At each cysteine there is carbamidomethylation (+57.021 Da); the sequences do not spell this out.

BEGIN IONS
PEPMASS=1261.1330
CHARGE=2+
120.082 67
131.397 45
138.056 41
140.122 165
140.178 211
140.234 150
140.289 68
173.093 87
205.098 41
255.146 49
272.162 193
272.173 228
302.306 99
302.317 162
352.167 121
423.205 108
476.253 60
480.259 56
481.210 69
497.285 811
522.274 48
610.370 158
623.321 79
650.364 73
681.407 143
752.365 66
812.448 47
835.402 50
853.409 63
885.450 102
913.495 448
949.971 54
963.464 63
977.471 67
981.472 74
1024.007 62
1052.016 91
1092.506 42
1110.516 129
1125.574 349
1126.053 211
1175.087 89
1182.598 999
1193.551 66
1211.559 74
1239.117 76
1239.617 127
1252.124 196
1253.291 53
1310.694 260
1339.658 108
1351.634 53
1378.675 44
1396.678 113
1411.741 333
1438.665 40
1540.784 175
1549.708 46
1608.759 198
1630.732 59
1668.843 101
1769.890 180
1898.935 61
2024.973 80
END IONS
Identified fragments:
120.082 imm F
173.093 b2
205.098 int. FG
255.146 y2-NH3
272.162 b3
272.173 y2
352.167 int. FGF
476.253 b5
480.259 y4-NH3
481.210 int. FGFE
497.285 y4
610.370 y5
623.321 b6
681.407 y6
752.365 b7
812.448 y7
835.402 b8-H2O
853.409 b8
885.450 y16²⁺
913.495 y8
949.971 y17²⁺
963.464 b9-H2O
981.472 b9
1052.016 y19²⁺
1092.506 b10-H2O
1110.516 b10
1125.574 y10
1175.087 y21²⁺
1182.598 y11
1193.551 b11-H2O
1211.559 b11
1252.124 parent-H2O²⁺
1310.694 y12
1339.658 b12
1378.675 b13-H2O
1396.678 b13
1411.741 y13
1540.784 y14
1608.759 b15
1668.843 y15
1769.890 y16
1898.935 y17
2024.973 b19
Candidate: TAVFGFETQETKGPDTMALPQPR, 0.99
Mods: none
Monoisotopic mass: 2520.2319 Da
Mass error: +7.8 ppm
Intensity explained: 78%
Backbone bonds with an ion: 18 of 22
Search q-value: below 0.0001
From protein: Major vault protein (MVP, Q3SYU9)
Protein's organism: Bos taurus
Observed mass: 2520.251 Da

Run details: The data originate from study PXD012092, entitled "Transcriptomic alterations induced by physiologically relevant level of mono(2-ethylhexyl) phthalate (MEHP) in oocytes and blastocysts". The sample is from Bos taurus. Conditions of this sample: material: in vitro matured oocytes (pool of 200). Peptides were generated by digestion with trypsin. Instrument used: Q Exactive.